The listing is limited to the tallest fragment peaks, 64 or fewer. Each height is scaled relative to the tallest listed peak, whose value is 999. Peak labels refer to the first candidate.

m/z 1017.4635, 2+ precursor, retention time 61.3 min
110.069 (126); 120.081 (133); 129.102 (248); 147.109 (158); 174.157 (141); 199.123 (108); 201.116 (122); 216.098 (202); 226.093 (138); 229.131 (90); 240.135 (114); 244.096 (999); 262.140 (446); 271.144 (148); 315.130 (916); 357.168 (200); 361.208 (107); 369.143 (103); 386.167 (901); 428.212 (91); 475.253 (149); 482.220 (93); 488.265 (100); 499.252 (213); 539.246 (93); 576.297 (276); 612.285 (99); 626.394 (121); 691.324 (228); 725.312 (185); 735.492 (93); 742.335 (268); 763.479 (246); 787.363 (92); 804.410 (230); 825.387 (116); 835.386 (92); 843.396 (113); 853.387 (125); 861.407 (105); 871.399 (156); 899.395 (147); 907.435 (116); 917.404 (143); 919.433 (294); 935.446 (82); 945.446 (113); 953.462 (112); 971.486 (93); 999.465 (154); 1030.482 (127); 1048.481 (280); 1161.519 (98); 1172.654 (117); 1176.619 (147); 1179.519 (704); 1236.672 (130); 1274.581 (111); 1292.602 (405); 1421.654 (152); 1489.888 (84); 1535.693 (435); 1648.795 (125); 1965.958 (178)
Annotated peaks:
y2 +DK	262.140
y3 +V	361.208
y4 +N	475.253
y5 +T	576.297
y6 +D	691.324
y7 +L	804.410
y8 +D	919.433
y9 +E	1048.481
y10 +M	1179.519
y11 +I	1292.602
y12 +E	1421.654
y13 +N	1535.693
b2 +NE	244.096
b3 +A	315.130
b4 +A	386.167
b5 +I	499.252
b7 +NE	742.335
y1-18	129.102
y9-18	1030.482
y10-18	1161.519
y11-18	1274.581
b4-17	369.143
b5-17	482.220
b7-17	725.312
a2	216.098
internal AINE	428.212
Matches:
  NEAAINEIMEDLDTNVDK: 90%
Modified residues: none | Monoisotopic mass: 2032.9259 Da | Precursor mass error: -6.6 ppm | Backbone bonds with an ion: 15 of 17 | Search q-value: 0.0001

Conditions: Digestion of the proteins employed trypsin.